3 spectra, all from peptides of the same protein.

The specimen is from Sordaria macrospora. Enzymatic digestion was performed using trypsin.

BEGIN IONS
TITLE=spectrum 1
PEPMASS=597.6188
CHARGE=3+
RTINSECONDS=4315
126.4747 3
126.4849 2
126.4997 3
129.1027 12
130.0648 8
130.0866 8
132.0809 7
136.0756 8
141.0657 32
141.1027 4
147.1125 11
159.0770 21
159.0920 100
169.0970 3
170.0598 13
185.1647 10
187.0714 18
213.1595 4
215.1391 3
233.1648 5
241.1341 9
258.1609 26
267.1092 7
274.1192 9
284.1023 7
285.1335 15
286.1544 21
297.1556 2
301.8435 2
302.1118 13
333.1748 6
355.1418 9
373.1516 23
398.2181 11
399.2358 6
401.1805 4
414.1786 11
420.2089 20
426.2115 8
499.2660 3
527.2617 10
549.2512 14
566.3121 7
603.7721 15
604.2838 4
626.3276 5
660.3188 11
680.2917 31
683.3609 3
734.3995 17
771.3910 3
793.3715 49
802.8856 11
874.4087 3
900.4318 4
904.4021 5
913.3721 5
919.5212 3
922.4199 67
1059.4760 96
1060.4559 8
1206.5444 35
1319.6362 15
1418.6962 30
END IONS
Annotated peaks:
147.1125 y1
333.1748 y3
420.2089 y4
549.2512 y5
680.2917 y6
793.3715 y7
922.4199 y8
1059.4760 y9
1206.5444 y10
603.7721 y10 2+
1319.6362 y11
660.3188 y11 2+
1418.6962 y12
802.8856 y13 2+
187.0714 b2
373.1516 b3
129.1027 y1-H2O
130.0866 y1-NH3
904.4021 y8-H2O
355.1418 b3-H2O
426.2115 b7-H2O 2+
159.0770 a2
185.1647 int(VI-CO)
213.1595 int(VI)
258.1609 int(WV-CO)
267.1092 int(HE)
274.1192 int(DW-CO)
285.1335 int(FH)
286.1544 int(WV)
302.1118 int(DW)
398.2181 int(IFH)
399.2358 int(WVI)
401.1805 int(DWV)
414.1786 int(FHE)
527.2617 int(IFHE)
159.0920 Imm-W
Suggested sequence: ADWVIFHEIMESGEK - almost certain

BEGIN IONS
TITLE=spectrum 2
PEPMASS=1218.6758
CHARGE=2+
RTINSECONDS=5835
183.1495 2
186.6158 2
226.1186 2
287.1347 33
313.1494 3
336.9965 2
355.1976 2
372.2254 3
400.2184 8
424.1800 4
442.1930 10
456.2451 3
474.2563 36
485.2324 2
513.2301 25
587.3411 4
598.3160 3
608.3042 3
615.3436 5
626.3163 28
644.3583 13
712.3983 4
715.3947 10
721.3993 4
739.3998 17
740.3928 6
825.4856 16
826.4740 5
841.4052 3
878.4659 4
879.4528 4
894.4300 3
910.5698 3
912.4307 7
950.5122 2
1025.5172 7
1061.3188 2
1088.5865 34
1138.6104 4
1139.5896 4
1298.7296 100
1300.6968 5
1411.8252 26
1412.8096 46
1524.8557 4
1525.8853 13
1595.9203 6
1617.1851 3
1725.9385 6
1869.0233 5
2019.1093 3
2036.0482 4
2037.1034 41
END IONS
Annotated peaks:
474.2563 y4
587.3411 y5
644.3583 y6
715.3947 y7
878.4659 y8
1088.5865 y10
1298.7296 y12
1411.8252 y13
1595.9203 y15
1869.0233 y18
2037.1034 y20
287.1347 b3
400.2184 b4
841.4052 b9
912.4307 b10
1025.5172 b11
1138.6104 b12
456.2451 y4-H2O
2019.1093 y20-H2O
608.3042 b7-NH3
894.4300 b10-H2O
372.2254 a4
226.1186 int(PAG)
313.1494 int(PAGS)
442.1930 int(PAGSE)
513.2301 int(PAGSEA)
615.3436 int(PLYAGL)
Suggested sequence: SAQLPAGSEAILPLPLYAGLPTEK - almost certain

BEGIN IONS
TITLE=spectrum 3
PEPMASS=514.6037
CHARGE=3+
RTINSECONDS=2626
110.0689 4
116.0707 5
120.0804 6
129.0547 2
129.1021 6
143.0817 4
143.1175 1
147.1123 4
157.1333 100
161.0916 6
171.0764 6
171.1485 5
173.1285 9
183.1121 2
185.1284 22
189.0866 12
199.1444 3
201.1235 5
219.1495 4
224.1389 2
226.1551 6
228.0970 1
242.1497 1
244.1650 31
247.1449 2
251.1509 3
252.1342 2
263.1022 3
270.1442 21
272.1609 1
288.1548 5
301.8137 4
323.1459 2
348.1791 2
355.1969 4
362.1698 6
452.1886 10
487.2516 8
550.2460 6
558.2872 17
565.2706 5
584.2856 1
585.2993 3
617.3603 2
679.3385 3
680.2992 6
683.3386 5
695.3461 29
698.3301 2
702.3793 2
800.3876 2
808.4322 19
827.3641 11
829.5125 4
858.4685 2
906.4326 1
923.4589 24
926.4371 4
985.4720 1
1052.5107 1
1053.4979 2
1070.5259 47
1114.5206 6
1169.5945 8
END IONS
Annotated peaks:
147.1123 y1
244.1650 y2
487.2516 y4
558.2872 y5
695.3461 y6
348.1791 y6 2+
808.4322 y7
923.4589 y8
1070.5259 y9
679.3385 y12 2+
185.1284 b2
272.1609 b3
1169.5945 b11
585.2993 b11 2+
129.1021 y1-H2O
226.1551 y2-H2O
906.4326 y8-NH3
1052.5107 y9-H2O
1053.4979 y9-NH3
355.1969 b4-H2O
157.1333 a2
161.0916 int(ST-CO)
171.0764 int(ST-H2O)
173.1285 int(IS-CO)
183.1121 int(IS-H2O)
189.0866 int(ST)
201.1235 int(IS)
219.1495 int(VF-CO)
247.1449 int(VF)
251.1509 int(IH)
263.1022 int(FD)
270.1442 int(STV-H2O)
288.1548 int(STV)
323.1459 int(HAN)
362.1698 int(VFD)
452.1886 int(HANE)
110.0689 Imm-H
120.0804 Imm-F
Suggested sequence: AISTVFDIHANEPK - almost certain

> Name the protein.
RNA helicase (SMACR_06726, A0A8S8ZT59).

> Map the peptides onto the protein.
AISTVFDIHANEPK (239-252), SAQLPAGSEAILPLPLYAGLPTEK (276-299), ADWVIFHEIMESGEK (635-649).

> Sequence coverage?
In residues: 53 of 674, or 8%.